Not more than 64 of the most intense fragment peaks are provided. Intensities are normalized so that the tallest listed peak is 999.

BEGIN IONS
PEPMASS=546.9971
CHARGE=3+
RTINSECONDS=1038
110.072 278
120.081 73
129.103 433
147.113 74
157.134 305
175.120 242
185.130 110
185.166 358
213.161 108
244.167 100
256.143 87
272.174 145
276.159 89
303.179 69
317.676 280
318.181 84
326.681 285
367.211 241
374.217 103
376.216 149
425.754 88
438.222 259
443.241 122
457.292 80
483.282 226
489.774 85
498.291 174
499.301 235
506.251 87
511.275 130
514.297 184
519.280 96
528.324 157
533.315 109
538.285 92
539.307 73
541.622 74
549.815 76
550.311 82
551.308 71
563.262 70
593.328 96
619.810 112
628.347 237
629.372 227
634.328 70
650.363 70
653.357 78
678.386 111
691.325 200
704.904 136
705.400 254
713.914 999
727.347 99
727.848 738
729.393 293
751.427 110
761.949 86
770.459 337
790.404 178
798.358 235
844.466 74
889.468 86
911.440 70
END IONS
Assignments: {"y1 +K": 147.113, "y2 +P": 244.167, "y4 +GR": 457.292, "y5 +A": 528.324, "y6 +T": 629.372, "y8 +SQ": 844.466, "y12++": 678.386, "y13++ +A": 713.914, "y14++ +L": 770.459, "b2 +VL": 213.161, "y1-H2O": 129.103, "y13-H2O++": 704.904, "y13-NH3++": 705.400, "y14-NH3++": 761.949, "a2": 185.166}
Potential peptides:
1. VLAERLLSQTAGRPK: 99%
Modified residues: none; Molecular formula: C71H127N23O21; Theoretical neutral mass: 1637.9577 Da; Precursor error: +7.2 ppm; Share of listed intensity explained: 32%; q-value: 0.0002; Protein match: Polysaccharide biosynthesis protein (DEACI_0991, A0A8S0W239); Observed mass: 1637.969 Da; Order taken from the database: E4-L7, S8-Q9, G12-R13
Likely interfering peptide: RGSHITVVVGDKKED, 3+, precursor 547.30. Ions: b4 438.222, y4 519.280, b5 551.308, y6 691.325, b7 751.427, y8 889.468

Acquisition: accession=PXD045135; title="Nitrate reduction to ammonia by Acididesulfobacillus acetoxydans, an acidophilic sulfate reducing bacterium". Organism(s): Acididesulfobacillus acetoxydans. Sample conditions: strain: DSM 29876; material: cells; medium: anoxic basal medium with glycerol and yeast extract; time: mid-exponential phase; treatment: sulfate as electron acceptor (20 mM sulfate). The sample was digested using trypsin. These are HCD spectra acquired on Orbitrap Exploris 480.